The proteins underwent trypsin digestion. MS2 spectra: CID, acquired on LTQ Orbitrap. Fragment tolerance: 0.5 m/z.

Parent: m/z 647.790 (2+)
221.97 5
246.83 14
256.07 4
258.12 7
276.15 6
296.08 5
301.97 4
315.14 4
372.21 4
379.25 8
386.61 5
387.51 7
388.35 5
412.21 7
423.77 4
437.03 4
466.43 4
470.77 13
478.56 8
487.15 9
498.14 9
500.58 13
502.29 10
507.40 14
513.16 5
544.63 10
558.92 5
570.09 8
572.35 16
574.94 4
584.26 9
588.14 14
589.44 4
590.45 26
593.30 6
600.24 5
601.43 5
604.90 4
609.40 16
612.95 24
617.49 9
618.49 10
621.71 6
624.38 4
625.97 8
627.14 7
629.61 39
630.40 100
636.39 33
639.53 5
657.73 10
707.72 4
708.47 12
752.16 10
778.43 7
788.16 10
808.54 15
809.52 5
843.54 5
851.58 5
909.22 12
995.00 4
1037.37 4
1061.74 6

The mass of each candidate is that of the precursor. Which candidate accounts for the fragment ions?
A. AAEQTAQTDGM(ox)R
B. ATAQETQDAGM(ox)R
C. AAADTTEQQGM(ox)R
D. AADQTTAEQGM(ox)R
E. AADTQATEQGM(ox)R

Result: D, AADQTTAEQGM(ox)R.

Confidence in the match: secure
Ion assignments:
379.25 → y3
507.40 → y4
636.39 → y5
808.54 → y7
909.22 → y8
1037.37 → y9
258.12 → b3
487.15 → b5
588.14 → b6
788.16 → b8
570.09 → b6-H2O
809.52 → y7 iso1